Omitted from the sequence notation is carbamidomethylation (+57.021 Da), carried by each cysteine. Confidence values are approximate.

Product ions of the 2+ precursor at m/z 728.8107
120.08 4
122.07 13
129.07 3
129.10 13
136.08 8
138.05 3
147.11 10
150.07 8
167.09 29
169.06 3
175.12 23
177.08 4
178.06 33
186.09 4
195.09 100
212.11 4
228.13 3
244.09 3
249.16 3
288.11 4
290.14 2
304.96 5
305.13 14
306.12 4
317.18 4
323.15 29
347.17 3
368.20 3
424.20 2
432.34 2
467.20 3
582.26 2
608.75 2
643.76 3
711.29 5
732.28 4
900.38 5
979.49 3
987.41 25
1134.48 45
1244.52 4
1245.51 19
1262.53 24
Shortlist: not identified

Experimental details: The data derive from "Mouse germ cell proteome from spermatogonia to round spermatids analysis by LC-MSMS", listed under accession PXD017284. Source organism: Mus musculus. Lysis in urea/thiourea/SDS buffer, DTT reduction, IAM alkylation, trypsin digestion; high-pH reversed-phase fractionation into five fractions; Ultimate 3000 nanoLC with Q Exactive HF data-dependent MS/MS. Protease: trypsin. The spectra come from Q Exactive HF, and fragmentation was by HCD.